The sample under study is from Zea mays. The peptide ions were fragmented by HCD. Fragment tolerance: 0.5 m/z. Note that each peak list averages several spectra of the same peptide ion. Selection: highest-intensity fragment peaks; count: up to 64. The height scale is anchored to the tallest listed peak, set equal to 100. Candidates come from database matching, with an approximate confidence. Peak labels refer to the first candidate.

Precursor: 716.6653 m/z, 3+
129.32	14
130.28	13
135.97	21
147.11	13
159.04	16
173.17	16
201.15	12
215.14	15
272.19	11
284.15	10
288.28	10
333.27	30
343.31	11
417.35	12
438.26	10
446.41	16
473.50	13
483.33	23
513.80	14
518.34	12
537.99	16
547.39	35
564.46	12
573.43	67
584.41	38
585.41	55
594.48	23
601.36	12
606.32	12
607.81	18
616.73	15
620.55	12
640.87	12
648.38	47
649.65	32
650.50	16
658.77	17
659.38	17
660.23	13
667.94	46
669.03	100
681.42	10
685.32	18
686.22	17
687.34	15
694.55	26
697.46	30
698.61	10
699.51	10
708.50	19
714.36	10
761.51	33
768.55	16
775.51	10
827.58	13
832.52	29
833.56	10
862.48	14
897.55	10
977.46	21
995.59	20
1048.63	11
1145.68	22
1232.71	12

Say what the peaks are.
272.19 (y2), 343.31 (y3), 547.39 (y5), 648.38 (y6), 761.51 (y7), 832.52 (y8), 620.55 (y11++), 594.48 (b10++), 694.55 (b12++), 585.41 (b10-H2O++), 215.14 (a2), 658.77 (b11++ or b18+++), 135.97 (imm(Y)), 833.56 (y8 isotope)

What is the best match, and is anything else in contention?
ELHTSHFGYDEALTGM(ox)APR (0.99)

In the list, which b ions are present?
b10 and b12.

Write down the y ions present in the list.
y2, y3, y5, y6, y7, y8 and y11.

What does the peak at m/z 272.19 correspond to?
m/z 272.19 corresponds to y2, i.e. the last 2 residues (PR), charge 1+.